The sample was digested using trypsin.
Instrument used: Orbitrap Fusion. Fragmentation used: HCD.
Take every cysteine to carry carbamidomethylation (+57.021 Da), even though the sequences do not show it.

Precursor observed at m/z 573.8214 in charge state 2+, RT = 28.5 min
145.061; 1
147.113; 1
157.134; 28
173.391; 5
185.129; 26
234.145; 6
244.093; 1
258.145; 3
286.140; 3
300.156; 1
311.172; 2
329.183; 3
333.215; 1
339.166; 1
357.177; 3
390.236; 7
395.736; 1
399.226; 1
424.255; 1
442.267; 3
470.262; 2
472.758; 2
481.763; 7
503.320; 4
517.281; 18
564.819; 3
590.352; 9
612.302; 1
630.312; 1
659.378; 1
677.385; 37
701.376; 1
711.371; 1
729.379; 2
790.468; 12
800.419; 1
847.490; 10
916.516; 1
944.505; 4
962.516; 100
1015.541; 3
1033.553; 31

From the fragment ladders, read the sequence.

For precursor m/z 573.8214 and charge 2+: neutral mass 1145.628 Da.

The y series is read from the C-terminus and starts from water plus a proton (19.018):
y1 147.113: +128.095 = K
y2 234.145: +87.032 = S
y3 333.215: +99.070 = V
y4 390.236: +57.021 = G
y5 503.320: +113.084 = L/I
y6 590.352: +87.032 = S
y7 677.385: +87.033 = S
y8 790.468: +113.083 = L/I
y9 847.490: +57.022 = G
y10 962.516: +115.026 = a gap consistent with D
y11 1033.553: +71.037 = A
Subtracting the last y ion from MH+: 113.08 = L/I

b series, N-terminal residue first, counted from a proton (1.007):
b2 185.129: +184.122 = maybe A + L/I; order not shown
b3 300.156: +115.027 = a gap consistent with D
b4 357.177: +57.021 = G
b5 470.262: +113.085 = L/I

What the steps support is LA(115.027 Da)GLSSLGVSK; they leave the rest open. I and L are not distinguished.

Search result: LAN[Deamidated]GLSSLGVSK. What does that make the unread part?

115.027: N[Deamidated], 115.027 by calculation
Whole peptide: calculated 1145.629 Da, measured 1145.628.

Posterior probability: 99%
What each peak is: y1 = 147.113; a2 = 157.134; b2 = 185.129; y2 = 234.145; int AN[Deamidated]G = 244.093; int GLS = 258.145; int N[Deamidated]GL = 286.140; b3 = 300.156; a4 = 329.183; y3 = 333.215; b4-18 = 339.166; b4 = 357.177; y4 = 390.236; y8^2 = 395.736; a5 = 442.267; b5 = 470.262; y10-18^2 = 472.758; y10^2 = 481.763; y5 = 503.320; y11^2 = 517.281; prec-18^2 = 564.819; y6 = 590.352; y7-18 = 659.378; y7 = 677.385; y8 = 790.468; y9 = 847.490; y10-18 = 944.505; y10 = 962.516; y11-18 = 1015.541; y11 = 1033.553